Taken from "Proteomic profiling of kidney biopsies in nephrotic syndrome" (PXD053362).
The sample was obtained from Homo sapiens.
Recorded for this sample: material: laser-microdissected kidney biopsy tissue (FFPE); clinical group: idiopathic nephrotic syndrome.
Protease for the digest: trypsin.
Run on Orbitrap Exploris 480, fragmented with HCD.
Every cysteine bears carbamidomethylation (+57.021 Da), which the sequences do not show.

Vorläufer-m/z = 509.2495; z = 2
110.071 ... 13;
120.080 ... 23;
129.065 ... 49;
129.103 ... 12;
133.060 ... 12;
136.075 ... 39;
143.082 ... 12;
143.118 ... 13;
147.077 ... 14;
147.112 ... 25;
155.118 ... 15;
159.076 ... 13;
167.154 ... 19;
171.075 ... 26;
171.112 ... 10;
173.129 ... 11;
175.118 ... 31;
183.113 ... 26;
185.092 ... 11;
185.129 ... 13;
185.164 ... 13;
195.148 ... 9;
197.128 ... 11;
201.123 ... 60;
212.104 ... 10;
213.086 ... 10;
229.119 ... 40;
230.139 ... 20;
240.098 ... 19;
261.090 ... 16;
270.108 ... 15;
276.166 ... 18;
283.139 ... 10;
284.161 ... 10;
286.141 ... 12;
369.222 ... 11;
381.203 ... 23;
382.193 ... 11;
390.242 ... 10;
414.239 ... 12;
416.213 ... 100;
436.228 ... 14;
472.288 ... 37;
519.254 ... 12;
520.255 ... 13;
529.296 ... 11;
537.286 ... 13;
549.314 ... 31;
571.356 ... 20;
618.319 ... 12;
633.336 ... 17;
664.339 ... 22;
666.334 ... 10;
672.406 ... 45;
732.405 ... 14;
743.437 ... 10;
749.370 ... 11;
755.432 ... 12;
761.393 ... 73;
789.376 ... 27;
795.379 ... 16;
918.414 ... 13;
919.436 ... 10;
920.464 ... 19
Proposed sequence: VEMELPGDK (confidence 0.99)
Mods: none; Chemical formula: C43H72N10O16S; Precursor error: -0.4 ppm; Organism: Homo sapiens; Precursor neutral mass: 1016.484 Da; Residues whose order the peaks leave open: M3-E4, P6-D8
Peak labels: 129.103 is y_1-H2O, 147.112 is y_1, 201.123 is a_2, 229.119 is b_2, 270.108 is int PGD, 416.213 is y_4, 529.296 is y_5, 789.376 is y_7, 918.414 is y_8